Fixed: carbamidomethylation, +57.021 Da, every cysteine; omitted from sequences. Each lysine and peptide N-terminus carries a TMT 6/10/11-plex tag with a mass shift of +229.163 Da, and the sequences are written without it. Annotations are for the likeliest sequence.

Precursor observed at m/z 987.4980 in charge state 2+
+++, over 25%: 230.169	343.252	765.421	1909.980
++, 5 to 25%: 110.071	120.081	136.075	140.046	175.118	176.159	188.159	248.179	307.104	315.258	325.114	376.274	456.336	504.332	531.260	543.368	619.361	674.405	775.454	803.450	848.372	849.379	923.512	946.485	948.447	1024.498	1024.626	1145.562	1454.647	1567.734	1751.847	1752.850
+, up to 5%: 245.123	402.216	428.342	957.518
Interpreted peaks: 175.12 y(1)+, 765.42 y(7)+, 1024.50 y(10)+, 343.25 b(1)+, 456.34 b(2)+, 543.37 b(3)+, 674.41 b(4)+, 803.45 b(5)+, 245.12 y(2)-NH3+, 1454.65 y(14)-CH4SO+, 1567.73 y(15)-CH4SO+, 1145.56 b(9)-CH4SO+, 315.26 a(1)+, 428.34 a(2)+, 775.45 a(5)+, 120.08 imm(F), 230.17 tag ion
Candidate peptides:
1. IISMEM(ox)GSDIGSVFSR	99%
Formula: C81[13C]4H141N20[15N]O28S2
Error: +0.7 ppm
Share of listed intensity explained: 47%
Bond coverage: 8 of 15
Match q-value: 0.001
Observed mass: 1972.981 Da
Order not fixed by the main ion series: G7-D9, I10-S15

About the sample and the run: The sample material stems from Nematostella vectensis. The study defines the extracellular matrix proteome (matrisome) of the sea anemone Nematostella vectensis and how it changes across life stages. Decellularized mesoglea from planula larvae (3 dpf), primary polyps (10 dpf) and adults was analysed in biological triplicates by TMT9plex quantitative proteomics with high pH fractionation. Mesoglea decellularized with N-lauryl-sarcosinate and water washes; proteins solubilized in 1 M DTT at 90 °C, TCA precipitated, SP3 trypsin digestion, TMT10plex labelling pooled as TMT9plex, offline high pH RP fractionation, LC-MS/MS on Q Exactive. Conditions of this sample: material: decellularized mesoglea (extracellular matrix). For digestion, trypsin was used. Mass spectrometer used: Q Exactive.